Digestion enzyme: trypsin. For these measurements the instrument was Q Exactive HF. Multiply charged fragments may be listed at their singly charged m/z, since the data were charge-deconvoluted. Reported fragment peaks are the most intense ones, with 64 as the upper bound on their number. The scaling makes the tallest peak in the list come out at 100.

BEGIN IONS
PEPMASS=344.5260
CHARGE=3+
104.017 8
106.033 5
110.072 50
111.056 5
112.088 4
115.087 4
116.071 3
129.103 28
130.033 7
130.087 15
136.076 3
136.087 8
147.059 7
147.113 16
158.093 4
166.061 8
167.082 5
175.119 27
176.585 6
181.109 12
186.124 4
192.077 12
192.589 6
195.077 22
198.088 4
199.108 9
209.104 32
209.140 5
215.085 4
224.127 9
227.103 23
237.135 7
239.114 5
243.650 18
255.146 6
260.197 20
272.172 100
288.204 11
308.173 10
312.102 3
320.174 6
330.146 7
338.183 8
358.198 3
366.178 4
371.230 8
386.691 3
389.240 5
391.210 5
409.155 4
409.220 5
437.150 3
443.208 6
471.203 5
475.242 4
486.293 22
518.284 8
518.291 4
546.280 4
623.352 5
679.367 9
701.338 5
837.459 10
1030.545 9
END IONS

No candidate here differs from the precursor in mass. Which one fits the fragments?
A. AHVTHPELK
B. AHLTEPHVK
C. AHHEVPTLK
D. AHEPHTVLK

Choice A (AHVTHPELK). b and y ions matched: 11 for A, 2 for B, 4 for C and 4 for D.

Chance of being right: 99%
Fragment matches: 110.07 imm(H) | 209.10 b(2) | 129.10 y(1)-H2O | 486.29 y(4) | 260.20 y(2) | 243.65 y(4)^2 | 147.11 y(1) | 130.09 y(1)-NH3 | 181.11 a(2) | 308.17 b(3) | 371.23 y(3)-H2O | 518.28 a(5) | 338.18 int HVT | 320.17 int HVT-H2O | 409.22 b(4) | 391.21 b(4)-H2O | 623.35 y(5) | 389.24 y(3) | 546.28 b(5) | 475.24 int HVTH | 386.69 b(7)^2